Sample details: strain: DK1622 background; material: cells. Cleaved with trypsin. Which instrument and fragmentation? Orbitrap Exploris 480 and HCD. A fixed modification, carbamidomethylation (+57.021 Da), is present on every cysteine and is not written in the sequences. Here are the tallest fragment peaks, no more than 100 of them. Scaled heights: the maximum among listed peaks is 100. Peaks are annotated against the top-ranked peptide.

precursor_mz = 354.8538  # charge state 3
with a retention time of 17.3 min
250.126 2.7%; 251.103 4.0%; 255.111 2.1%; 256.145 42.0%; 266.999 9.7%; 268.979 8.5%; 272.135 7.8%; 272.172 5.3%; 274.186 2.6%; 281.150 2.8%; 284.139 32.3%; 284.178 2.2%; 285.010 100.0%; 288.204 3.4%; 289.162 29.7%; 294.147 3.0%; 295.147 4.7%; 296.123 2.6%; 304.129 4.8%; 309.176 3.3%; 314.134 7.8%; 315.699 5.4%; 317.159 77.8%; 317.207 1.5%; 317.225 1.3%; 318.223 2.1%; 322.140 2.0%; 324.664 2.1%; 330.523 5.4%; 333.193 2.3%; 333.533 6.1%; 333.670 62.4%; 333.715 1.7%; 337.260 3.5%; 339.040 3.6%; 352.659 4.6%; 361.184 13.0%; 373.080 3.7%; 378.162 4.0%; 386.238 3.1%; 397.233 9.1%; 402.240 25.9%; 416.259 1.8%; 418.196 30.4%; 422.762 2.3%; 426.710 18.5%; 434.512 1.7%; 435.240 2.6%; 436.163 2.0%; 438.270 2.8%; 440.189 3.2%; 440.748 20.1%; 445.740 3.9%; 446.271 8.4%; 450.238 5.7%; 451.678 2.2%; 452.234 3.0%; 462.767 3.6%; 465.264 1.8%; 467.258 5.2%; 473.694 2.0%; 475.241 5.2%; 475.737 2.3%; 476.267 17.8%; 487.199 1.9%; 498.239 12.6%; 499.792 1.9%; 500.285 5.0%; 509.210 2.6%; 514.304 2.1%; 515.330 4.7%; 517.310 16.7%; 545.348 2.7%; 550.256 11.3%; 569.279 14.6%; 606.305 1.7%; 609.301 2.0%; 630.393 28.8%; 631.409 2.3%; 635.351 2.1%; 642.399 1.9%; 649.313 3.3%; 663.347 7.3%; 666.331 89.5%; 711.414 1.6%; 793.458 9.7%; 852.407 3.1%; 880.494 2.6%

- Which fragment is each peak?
  361.184: y3 +EGR, 498.239: y4 +H, 569.279: y5 +A, 666.331: y6 +P, 333.670: y6²⁺, 852.407: y7 +W, 426.710: y7²⁺, 475.241: y8²⁺ +P, 317.159: y8³⁺, 649.313: y6-NH3, 324.664: y6-H2O²⁺, 418.196: y7-NH3²⁺, 476.267: b4-H2O

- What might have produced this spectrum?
  #1 IPWPAHEGR: 99%
Probable co-eluting peptide: LASYLDKVR, 3+, precursor 355.54. Ions: 274.186: y2, 517.310: y4, 630.393: y5, 793.458: y6, 880.494: y7